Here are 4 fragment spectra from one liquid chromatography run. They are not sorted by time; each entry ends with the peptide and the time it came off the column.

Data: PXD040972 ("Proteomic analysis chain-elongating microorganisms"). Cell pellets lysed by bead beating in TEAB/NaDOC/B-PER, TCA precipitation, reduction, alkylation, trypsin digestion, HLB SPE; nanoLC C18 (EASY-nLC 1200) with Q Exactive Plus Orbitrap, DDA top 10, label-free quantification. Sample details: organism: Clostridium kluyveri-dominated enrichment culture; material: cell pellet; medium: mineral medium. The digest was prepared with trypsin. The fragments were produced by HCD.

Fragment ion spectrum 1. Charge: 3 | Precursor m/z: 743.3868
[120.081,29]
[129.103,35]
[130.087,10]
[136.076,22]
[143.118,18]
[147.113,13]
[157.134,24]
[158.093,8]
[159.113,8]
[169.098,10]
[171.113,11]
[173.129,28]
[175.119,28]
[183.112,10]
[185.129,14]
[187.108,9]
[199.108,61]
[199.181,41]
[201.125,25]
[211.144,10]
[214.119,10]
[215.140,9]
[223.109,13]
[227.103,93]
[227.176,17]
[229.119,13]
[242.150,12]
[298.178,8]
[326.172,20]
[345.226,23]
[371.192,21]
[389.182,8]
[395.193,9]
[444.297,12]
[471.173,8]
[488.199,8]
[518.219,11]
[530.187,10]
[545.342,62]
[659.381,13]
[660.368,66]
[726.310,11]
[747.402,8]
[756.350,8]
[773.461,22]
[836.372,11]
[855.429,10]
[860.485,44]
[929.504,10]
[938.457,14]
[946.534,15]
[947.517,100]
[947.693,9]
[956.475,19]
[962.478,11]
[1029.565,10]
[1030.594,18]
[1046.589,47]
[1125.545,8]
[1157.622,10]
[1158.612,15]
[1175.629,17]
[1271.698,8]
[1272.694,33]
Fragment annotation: 143.118 [IG-28 internal] | 158.093 [y1-17] | 159.113 [VS-28 internal] | 169.098 [VS-18 internal] | 171.113 [IG internal] | 173.129 [VT-28 internal] | 175.119 [y1] | 183.112 [VT-18 internal] | 187.108 [VS internal] | 199.108 [TP internal] | 199.181 [a2] | 201.125 [VT internal] | 227.103 [PE internal] | 227.176 [b2] | 229.119 [EV internal] | 298.178 [VTP internal] | 326.172 [PEV internal] | 345.226 [y3] | 444.297 [y4] | 545.342 [y5] | 660.368 [y6] | 756.350 [b8] | 773.461 [y7] | 855.429 [b9] | 860.485 [y8] | 929.504 [y9-18] | 938.457 [b10-18] | 947.517 [y9] | 956.475 [b10] | 1029.565 [y10-17] | 1046.589 [y10] | 1157.622 [y11-18] | 1158.612 [y11-17] | 1175.629 [y11] | 1272.694 [y12]
What it could be:
* IIGQDGGDVTPEVSSIN(deam)TVGLR - 0.99
Recorded at 96.2 min

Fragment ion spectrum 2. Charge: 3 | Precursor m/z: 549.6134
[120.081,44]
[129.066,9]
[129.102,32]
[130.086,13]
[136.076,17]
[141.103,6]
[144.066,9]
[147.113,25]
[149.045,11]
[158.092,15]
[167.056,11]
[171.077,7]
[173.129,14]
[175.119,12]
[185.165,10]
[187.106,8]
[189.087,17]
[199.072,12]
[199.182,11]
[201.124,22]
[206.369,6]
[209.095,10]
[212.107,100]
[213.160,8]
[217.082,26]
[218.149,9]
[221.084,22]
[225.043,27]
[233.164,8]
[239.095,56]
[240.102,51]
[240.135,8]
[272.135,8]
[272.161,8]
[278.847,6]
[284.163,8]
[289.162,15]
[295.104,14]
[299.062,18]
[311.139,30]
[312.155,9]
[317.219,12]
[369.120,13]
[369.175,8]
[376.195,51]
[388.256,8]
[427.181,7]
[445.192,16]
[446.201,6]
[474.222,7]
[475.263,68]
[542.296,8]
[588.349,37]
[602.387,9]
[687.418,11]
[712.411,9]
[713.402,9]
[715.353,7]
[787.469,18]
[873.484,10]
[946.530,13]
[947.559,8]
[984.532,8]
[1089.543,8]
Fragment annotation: 158.092 [y1-17] | 175.119 [y1] | 189.087 [a2] | 199.072 [b2-18] | 217.082 [b2] | 272.135 [y3-17] | 289.162 [y3] | 312.155 [b3-18] | 376.195 [y4] | 427.181 [b4-18] | 445.192 [b4] | 475.263 [y5] | 588.349 [y6] | 687.418 [y7] | 873.484 [y9] | 1089.543 [y11]
What it could be:
* DTIDISEADVIVSGGR - 0.99
Recorded at 97.9 min

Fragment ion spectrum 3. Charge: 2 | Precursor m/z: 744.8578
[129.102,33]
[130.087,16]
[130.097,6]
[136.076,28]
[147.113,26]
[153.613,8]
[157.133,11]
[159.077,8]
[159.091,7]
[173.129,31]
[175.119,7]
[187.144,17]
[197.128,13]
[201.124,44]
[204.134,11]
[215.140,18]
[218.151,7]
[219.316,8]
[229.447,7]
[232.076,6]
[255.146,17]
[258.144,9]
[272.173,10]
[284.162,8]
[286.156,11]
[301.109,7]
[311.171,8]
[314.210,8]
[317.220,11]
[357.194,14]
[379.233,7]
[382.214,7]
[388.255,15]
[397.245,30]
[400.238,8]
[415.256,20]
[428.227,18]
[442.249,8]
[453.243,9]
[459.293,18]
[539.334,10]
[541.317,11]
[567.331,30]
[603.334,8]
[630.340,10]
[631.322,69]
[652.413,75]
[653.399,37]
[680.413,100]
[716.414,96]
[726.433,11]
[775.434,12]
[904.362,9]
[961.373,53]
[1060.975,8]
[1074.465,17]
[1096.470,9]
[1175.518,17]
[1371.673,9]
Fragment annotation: 129.102 [y1-18] | 130.087 [y1-17] | 147.113 [y1] | 173.129 [a2] | 201.124 [b2] | 204.134 [y2] | 314.210 [b3] | 397.245 [b4-18] | 415.256 [b4] | 904.362 [y9] | 961.373 [y10] | 1074.465 [y11] | 1175.518 [y12]
What it could be:
* SLITLGGGSSHDC(cam)GK - 0.99
Recorded at 35.4 min

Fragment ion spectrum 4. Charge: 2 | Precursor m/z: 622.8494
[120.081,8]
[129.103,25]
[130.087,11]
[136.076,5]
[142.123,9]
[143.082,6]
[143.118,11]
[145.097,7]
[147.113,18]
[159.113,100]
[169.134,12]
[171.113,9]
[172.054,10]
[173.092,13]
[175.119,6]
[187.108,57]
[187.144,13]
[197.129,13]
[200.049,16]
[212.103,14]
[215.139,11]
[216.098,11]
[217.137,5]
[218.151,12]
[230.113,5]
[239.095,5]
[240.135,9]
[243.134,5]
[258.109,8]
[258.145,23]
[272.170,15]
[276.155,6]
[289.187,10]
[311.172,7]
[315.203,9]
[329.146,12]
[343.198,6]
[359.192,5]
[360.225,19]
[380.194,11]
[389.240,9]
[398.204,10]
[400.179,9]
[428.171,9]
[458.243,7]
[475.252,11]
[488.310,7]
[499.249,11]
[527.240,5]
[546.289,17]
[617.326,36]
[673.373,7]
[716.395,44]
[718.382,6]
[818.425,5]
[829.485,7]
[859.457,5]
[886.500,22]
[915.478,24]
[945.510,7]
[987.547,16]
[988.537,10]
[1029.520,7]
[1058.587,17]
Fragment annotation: 129.103 [y1-18] | 130.087 [y1-17] | 143.082 [AA internal] | 143.118 [VA-28 internal] | 145.097 [AT-28 internal] | 147.113 [y1] | 159.113 [a2] | 171.113 [VA internal] | 173.092 [AT internal] | 187.108 [b2] | 212.103 [ATG-18 internal] | 218.151 [y2] | 230.113 [ATG internal] | 240.135 [b3-18] | 258.109 [AAD internal] | 258.145 [b3] | 289.187 [y3] | 329.146 [AADA internal] | 343.198 [y4-17] | 359.192 [b4] | 360.225 [y4] | 398.204 [b5-18] | 475.252 [y5] | 546.289 [y6] | 617.326 [y7] | 716.395 [y8] | 829.485 [y9] | 886.500 [y10] | 987.547 [y11] | 1058.587 [y12]
What it could be:
* SVATGIVAADAAAK - 0.99
Recorded at 45.1 min